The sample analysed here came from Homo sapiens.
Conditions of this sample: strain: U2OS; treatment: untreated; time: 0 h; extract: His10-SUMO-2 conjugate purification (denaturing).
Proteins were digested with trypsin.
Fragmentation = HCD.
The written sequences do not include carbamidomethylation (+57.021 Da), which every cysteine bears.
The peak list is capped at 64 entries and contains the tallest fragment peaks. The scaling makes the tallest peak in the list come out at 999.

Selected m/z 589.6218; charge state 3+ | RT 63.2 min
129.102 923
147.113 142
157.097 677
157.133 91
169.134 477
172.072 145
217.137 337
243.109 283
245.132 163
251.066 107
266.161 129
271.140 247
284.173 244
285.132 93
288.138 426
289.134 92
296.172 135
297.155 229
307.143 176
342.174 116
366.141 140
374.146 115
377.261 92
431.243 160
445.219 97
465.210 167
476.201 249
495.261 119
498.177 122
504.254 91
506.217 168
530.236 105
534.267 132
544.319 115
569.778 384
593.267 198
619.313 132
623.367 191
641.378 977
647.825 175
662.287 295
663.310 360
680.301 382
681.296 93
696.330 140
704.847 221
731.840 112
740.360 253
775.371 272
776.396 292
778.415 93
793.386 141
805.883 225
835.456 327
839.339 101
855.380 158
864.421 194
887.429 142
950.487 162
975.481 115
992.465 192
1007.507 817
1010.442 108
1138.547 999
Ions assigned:
147.113	y1+
284.173	y2+
431.243	y3+
544.319	y4+
641.378	y5+
835.456	y7+
950.487	y8+
1007.507	y9+
504.254	y9++
1138.547	y10+
569.778	y10++
619.313	y11++
647.825	y12++
704.847	y13++
740.360	y14++
805.883	y15++
157.097	b1+
288.138	b2+
530.236	b5+
266.161	y2-H2O+
696.330	y13-NH3++
731.840	y14-NH3++
129.102	a1+
172.072	int(NG)
243.109	int(ANG)
271.140	int(NGV)
342.174	int(ANGV)
Proposed peptide: (+43.01)-LMANGVMGDGHPLFHK
Estimated confidence: 99%
Formula: C77H119N23O21S2
Explained intensity: 57%
Protein's organism: Homo sapiens
Measured neutral mass: 1765.844 Da
Order not fixed by the main ion series: G10-H11